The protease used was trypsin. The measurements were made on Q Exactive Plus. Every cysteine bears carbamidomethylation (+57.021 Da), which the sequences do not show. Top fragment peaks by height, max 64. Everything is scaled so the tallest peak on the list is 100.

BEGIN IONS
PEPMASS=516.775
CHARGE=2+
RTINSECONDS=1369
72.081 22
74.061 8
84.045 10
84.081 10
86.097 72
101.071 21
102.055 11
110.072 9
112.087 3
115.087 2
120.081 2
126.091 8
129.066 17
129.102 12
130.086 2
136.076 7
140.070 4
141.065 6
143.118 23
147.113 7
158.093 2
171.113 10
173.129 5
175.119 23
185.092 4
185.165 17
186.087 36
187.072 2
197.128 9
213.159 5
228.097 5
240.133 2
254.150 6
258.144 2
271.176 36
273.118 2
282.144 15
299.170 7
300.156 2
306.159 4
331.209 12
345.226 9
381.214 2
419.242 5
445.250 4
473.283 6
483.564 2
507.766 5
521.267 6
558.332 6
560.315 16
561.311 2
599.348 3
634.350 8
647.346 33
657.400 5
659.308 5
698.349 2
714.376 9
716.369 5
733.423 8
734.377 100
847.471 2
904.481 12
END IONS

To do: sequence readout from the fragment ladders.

The precursor sits at m/z 516.775 with charge 2+, so the neutral mass is 1031.535 Da.

From a start of water plus a proton (19.018), the y ions read from the C-terminal end:
y1 175.119: +156.101 = R
y3 345.226: +170.107 = perhaps A + V, or G + L/I (order unknown)
y4 473.283: +128.057 = Q
y5 560.315: +87.032 = S
y6 647.346: +87.031 = S
y7 734.377: +87.031 = S
y8 847.471: +113.094 = L/I
y9 904.481: +57.010 = G
Step from the final y ion to the whole peptide (MH+): 128.06 = perhaps Q, or A + G (order unknown)

From the N-terminus, the b series, with one proton (1.007) as its origin:
b(n) 129.066: +128.059 = perhaps Q, or A + G (order unknown)
b(n) 186.087: +57.021 = G
b(n) 299.170: +113.083 = L/I

Together the steps give [gap 128.059]GLSSSQ[gap 170.107]R, with each open stretch written as its mass. I and L are not distinguished.

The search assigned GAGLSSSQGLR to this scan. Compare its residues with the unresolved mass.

GA weighs 128.059, for the gap of 128.059.
GL weighs 170.106, for the gap of 170.107.
Its calculated mass is 1031.536 Da, and the precursor gives 1031.535.

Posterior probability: 0.99
Labelled peaks:
Imm-Q-NH3 84.045
Imm-L/I 86.097
a2 101.071
Imm-R-NH3 112.087
b2 129.066
internal GL-CO 143.118
a3 158.093
internal GL 171.113
y1 175.119
b3 186.087
internal GLS-H2O 240.133
internal GLS 258.144
y2-NH3 271.176
internal SQG 273.118
b4 299.170
y3 345.226
y4 473.283
p-H2O++ 507.766
y5 560.315
y6 647.346
y7-H2O 716.369
y7 734.377
y8 847.471
y9 904.481